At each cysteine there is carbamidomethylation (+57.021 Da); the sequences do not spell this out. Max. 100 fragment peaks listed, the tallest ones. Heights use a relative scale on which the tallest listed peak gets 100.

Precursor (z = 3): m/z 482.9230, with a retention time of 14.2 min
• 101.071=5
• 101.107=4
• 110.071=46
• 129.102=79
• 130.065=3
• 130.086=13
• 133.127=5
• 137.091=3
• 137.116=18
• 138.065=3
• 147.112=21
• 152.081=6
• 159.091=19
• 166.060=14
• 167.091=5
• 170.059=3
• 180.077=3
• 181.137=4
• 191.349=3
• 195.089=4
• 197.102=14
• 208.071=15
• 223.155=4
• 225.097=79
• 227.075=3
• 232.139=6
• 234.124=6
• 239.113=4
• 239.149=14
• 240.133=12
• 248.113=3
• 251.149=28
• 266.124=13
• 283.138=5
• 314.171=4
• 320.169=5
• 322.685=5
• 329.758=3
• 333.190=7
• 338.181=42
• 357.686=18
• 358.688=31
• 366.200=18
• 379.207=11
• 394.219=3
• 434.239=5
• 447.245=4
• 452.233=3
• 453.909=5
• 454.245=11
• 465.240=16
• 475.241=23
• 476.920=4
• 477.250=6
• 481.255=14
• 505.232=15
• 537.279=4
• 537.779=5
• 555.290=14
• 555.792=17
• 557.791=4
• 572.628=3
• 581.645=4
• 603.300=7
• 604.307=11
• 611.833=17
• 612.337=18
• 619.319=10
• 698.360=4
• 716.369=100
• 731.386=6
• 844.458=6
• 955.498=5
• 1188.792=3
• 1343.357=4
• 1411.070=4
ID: SHLHQKPGQTWK (prob. 99%)
Modified residues: none | Monoisotopic mass: 1445.7528 Da | Matched intensity: 74% | Measured neutral mass: 1445.747 Da
Peak identities:
  101.071 imm Q
  101.107 imm K
  110.071 imm H
  129.102 y1-H2O
  130.086 y1-NH3
  147.112 y1
  159.091 imm W
  197.102 a2
  223.155 int. HL-CO
  225.097 b2
  251.149 int. HL
  266.124 int. HQ
  283.138 int. PGQ
  320.169 b3-H2O
  333.190 y2
  338.181 b3
  357.686 b6-NH3++
  358.688 y6++
  366.200 b6++
  379.207 int. LHQ
  394.219 int. HQK
  434.239 y3
  447.245 a4
  475.241 b4
  476.920 p-H2O+++
  477.250 p-NH3+++
  555.290 y9++
  555.792 y9++ M+1
  557.791 b10++
  603.300 b5
  611.833 y10++
  612.337 y10++ M+1
  619.319 y5
  698.360 y6-H2O
  716.369 y6
  731.386 b6
  844.458 y7
  955.498 y8-NH3

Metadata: Sample organism: Homo sapiens. Recorded for this sample: extract: whole proteome; method: triplex SILAC (light/medium/heavy), basic reversed-phase fractionation, Q Exactive; silac mix: light lenalidomide 1 uM, medium lenalidomide 10 uM, heavy DMSO; fraction: 21. The peptides come from proteins digested with trypsin. Peptides were fragmented with HCD.